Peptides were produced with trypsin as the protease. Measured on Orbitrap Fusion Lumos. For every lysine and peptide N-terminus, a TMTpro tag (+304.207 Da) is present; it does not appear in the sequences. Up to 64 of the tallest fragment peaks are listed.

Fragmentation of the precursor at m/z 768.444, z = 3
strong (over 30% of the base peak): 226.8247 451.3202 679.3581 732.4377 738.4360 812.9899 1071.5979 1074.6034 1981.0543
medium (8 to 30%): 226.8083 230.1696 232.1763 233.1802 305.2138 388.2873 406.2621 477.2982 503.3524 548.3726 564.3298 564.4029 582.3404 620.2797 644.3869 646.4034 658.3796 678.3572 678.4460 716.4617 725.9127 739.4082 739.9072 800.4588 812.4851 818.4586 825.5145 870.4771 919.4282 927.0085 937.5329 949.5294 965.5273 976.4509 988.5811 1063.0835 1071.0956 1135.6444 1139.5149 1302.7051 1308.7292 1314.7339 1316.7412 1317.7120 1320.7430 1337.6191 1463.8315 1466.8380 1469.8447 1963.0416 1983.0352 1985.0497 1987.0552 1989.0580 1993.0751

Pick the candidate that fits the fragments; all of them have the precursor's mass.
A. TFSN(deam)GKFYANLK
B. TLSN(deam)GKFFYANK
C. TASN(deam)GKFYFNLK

C = TASN(deam)GKFYFNLK.

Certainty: near certain, 99%
Peak labels: 305.21 -> intact tag, 406.26 -> b1, 451.32 -> y1, 477.30 -> b2, 564.33 -> b3, 564.40 -> y2, 658.38 -> b7 2+, 678.45 -> y3, 679.36 -> b4, 739.91 -> b8 2+, 800.46 -> GKFY internal, 812.99 -> y8 2+, 825.51 -> y4, 927.01 -> b11 2+, 949.53 -> y11 2+, 988.58 -> y5, 1135.64 -> y6